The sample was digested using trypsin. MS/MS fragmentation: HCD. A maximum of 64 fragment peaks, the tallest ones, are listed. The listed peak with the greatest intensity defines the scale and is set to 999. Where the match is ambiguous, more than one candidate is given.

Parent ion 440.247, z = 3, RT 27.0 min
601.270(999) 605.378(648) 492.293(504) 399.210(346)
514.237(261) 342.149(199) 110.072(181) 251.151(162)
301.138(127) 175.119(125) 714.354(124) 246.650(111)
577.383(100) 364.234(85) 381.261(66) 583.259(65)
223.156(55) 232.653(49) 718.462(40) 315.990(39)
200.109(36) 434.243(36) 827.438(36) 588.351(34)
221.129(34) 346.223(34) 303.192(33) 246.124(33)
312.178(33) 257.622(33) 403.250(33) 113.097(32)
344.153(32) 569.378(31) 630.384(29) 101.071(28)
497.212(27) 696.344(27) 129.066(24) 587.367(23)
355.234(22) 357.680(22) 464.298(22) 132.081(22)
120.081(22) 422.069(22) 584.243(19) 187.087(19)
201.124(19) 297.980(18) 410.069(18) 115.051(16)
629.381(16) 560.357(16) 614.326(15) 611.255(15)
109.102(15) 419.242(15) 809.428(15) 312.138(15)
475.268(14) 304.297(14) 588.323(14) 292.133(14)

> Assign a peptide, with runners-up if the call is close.
HLLQLLSN[Deamidated]SHR
Estimated probability: 99%
Competing matches: none in contention

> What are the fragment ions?
175.119 y1
312.178 y2
399.210 y3
200.109 y3(2+)
514.237 y4
257.622 y4(2+)
601.270 y5
301.138 y5(2+)
714.354 y6
357.680 y6(2+)
827.438 y7
251.151 b2
364.234 b3
492.293 b4
246.650 b4(2+)
605.378 b5
303.192 b5(2+)
718.462 b6
403.250 b7(2+)
497.212 y4-NH3
583.259 y5-H2O
584.243 y5-NH3
292.133 y5-H2O(2+)
696.344 y6-H2O
809.428 y7-H2O
346.223 b3-H2O
475.268 b4-NH3
587.367 b5-H2O
588.351 b5-NH3
223.156 a2
464.298 a4
577.383 a5
434.243 precursor-H2O(3+)
201.124 int LS
355.234 int LLQ
101.071 immonium Q
110.072 immonium H

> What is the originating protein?
FERM domain-containing protein 6 (FRMD6, Q96NE9), residues 312 to 322.